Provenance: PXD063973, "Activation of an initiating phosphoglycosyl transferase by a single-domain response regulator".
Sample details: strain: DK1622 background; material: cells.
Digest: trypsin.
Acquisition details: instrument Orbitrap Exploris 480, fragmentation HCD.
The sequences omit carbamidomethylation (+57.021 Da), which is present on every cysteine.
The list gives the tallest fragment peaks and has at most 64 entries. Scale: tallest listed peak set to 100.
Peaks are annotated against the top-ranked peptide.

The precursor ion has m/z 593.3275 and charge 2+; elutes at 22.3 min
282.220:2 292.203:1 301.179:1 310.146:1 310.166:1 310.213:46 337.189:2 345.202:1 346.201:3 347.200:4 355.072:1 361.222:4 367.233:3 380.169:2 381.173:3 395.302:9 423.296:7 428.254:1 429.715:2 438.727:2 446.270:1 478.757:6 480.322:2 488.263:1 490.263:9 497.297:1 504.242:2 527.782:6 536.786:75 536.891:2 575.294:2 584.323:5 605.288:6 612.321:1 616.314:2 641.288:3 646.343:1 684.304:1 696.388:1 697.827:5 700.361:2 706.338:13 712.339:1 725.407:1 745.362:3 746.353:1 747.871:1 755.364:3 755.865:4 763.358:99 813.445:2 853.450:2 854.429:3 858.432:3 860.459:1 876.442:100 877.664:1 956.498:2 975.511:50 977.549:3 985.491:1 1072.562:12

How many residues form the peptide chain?
11 amino acid residues.

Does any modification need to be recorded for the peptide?
None to report.

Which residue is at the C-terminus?
That is arginine (R).

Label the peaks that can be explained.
{"361.222": "y3 +SVR", "490.263": "y4 +E", "605.288": "y5 +D", "706.338": "y6 +T", "763.358": "y7 +G", "876.442": "y8 +I", "438.727": "y8²⁺", "975.511": "y9 +V", "488.263": "y9²⁺", "1072.562": "y10 +P", "536.786": "y10²⁺", "310.213": "b3 +LPV", "423.296": "b4 +I", "480.322": "b5 +G", "696.388": "b7 +TD", "858.432": "y8-H2O", "429.715": "y8-H2O²⁺", "527.782": "y10-H2O²⁺", "292.203": "b3-H2O", "282.220": "a3", "395.302": "a4", "584.323": "prec-H2O²⁺", "367.233": "internal-PVIG"}

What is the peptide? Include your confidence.
LPVIGTDESVR
Certainty: 99%

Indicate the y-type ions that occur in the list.
y3, y4, y5, y6, y7, y8, y9 and y10.

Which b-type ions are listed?
b3, b4, b5 and b7.